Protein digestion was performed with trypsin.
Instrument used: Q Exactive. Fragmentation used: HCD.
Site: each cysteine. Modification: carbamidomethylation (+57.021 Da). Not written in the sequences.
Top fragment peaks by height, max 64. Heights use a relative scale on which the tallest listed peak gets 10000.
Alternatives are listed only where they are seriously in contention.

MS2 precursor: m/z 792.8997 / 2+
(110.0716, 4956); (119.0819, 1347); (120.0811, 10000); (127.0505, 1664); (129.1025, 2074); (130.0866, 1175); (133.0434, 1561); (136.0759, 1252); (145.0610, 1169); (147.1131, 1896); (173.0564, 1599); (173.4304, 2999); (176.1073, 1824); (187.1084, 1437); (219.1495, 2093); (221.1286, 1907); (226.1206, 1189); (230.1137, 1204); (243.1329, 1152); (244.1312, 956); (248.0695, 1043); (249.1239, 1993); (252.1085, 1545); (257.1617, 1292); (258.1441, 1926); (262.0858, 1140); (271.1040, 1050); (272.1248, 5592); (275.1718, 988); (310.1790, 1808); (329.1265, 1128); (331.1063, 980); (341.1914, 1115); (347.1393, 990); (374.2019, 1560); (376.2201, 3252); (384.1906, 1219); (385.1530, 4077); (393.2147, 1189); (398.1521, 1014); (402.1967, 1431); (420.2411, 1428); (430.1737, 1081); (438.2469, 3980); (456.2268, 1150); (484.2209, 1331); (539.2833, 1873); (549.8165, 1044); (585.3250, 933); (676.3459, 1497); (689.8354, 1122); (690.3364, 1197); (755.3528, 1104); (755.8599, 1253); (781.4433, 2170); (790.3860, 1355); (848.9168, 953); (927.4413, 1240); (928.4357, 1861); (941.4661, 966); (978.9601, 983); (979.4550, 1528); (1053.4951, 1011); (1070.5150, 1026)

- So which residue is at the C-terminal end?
  The residue is lysine (K).

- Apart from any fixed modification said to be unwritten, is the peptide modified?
  No.

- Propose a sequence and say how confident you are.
  SGSGLIECPVFPHGK
Est. probability: 0.99
Also possible: none

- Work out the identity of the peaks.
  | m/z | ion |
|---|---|
| 147.1131 | y(1)+ +K |
| 341.1914 | y(3)+ +HG |
| 438.2469 | y(4)+ +P |
| 585.3250 | y(5)+ +F |
| 781.4433 | y(7)+ +PV |
| 941.4661 | y(8)+ +C |
| 1070.5150 | y(9)+ +E |
| 145.0610 | b(2)+ +SG |
| 402.1967 | b(5)+ +SGL |
| 129.1025 | y(1)-H2O+ |
| 130.0866 | y(1)-NH3+ |
| 187.1084 | y(2)-NH3+ |
| 1053.4951 | y(9)-NH3+ |
| 127.0505 | b(2)-H2O+ |
| 271.1040 | b(4)-H2O+ |
| 384.1906 | b(5)-H2O+ |
| 374.2019 | a(5)+ |
| 258.1441 | SGL internal |
| 110.0716 | imm(H) |
| 120.0811 | imm(F) |
| 133.0434 | imm(C(cam)) |
Likely also present: GDVFTCSVMHEALHNHYTQK [z=3] - b(2)+ 173.0564, b(3)+ 272.1248, y(2)+ 275.1718, y(3)+ 376.2201, y(4)+ 539.2833, y(5)+ 676.3459, y(6)+ 790.3860, y(7)+ 927.4413